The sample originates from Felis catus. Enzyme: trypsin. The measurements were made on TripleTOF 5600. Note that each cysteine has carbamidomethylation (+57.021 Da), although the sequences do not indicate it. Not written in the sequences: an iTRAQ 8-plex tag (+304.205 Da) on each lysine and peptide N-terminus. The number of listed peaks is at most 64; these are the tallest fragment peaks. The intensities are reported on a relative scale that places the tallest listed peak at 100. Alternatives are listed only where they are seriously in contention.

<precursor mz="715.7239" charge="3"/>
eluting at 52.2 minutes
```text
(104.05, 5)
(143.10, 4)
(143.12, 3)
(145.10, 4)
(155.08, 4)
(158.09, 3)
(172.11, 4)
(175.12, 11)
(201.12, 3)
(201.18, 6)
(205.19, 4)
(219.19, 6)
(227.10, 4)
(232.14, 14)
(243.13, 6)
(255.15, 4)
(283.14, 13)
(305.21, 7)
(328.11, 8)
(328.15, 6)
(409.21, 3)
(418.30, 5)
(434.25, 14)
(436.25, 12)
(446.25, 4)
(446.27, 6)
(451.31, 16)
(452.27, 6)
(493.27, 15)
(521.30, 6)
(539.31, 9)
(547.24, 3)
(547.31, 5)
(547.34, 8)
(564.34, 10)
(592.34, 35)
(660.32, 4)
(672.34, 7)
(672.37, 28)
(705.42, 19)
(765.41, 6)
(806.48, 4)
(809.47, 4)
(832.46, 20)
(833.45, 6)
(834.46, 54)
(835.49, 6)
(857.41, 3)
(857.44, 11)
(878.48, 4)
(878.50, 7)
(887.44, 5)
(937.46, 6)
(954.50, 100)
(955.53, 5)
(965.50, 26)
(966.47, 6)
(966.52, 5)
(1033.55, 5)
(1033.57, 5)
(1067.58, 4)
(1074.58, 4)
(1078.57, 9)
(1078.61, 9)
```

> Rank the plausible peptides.
MGVLEMLLPGQPETVAR
Confidence in the match: 99%

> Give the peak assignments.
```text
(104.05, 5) imm. M
(143.10, 4) ?
(143.12, 3) ?
(145.10, 4) ?
(155.08, 4) int PG
(158.09, 3) y1-NH3+
(172.11, 4) ?
(175.12, 11) y1+
(201.12, 3) int TV
(201.18, 6) ?
(205.19, 4) ?
(219.19, 6) ?
(227.10, 4) int PE
(232.14, 14) ?
(243.13, 6) int LE
(255.15, 4) ?
(283.14, 13) int PGQ
(305.21, 7) ?
(328.11, 8) ?
(328.15, 6) ?
(409.21, 3) ?
(418.30, 5) ?
(434.25, 14) ?
(436.25, 12) b1+
(446.25, 4) ?
(446.27, 6) y4+
(451.31, 16) ?
(452.27, 6) ?
(493.27, 15) b2+
(521.30, 6) ?
(539.31, 9) ?
(547.24, 3) ?
(547.31, 5) ?
(547.34, 8) ?
(564.34, 10) a3+
(592.34, 35) b3+
(660.32, 4) ?
(672.34, 7) ?
(672.37, 28) y6+
(705.42, 19) b4+
(765.41, 6) ?
(806.48, 4) ?
(809.47, 4) ?
(832.46, 20) ?
(833.45, 6) ?
(834.46, 54) b5+
(835.49, 6) ?
(857.41, 3) ?
(857.44, 11) y8+
(878.48, 4) ?
(878.50, 7) ?
(887.44, 5) ?
(937.46, 6) y9-NH3+
(954.50, 100) y9+
(955.53, 5) ?
(965.50, 26) b6+
(966.47, 6) ?
(966.52, 5) ?
(1033.55, 5) ?
(1033.57, 5) ?
(1067.58, 4) y10+
(1074.58, 4) ?
(1078.57, 9) ?
(1078.61, 9) ?
```

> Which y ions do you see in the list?
y1, y4, y6, y8, y9 and y10.